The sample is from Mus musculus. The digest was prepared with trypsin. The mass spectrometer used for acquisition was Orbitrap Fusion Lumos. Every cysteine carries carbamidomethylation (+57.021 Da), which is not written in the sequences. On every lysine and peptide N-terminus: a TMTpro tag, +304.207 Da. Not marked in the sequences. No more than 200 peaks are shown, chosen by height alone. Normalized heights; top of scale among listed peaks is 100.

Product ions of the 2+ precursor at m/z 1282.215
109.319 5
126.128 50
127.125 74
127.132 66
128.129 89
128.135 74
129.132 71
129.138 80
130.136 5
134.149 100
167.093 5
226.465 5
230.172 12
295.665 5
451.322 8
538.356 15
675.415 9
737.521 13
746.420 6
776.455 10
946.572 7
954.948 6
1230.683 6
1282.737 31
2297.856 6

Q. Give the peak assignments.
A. y1 (451.322); y2 (538.356); y3 (675.415); y4 (776.455); y6 (946.572); b1 (737.521); reporter (126.128); reporter (127.125); reporter (127.132); reporter (128.129); reporter (128.135); reporter (129.132); reporter (129.138); reporter (130.136); reporter (134.149)

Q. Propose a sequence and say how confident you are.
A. KYNTDCVQGLTHSK - secure

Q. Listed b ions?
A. b1.

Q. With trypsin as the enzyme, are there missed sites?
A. The peptide has 1, after K1.

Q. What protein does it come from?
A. Sodium/potassium-transporting ATPase subunit alpha-3 (Atp1a3, Q6PIC6), residues 44 to 57.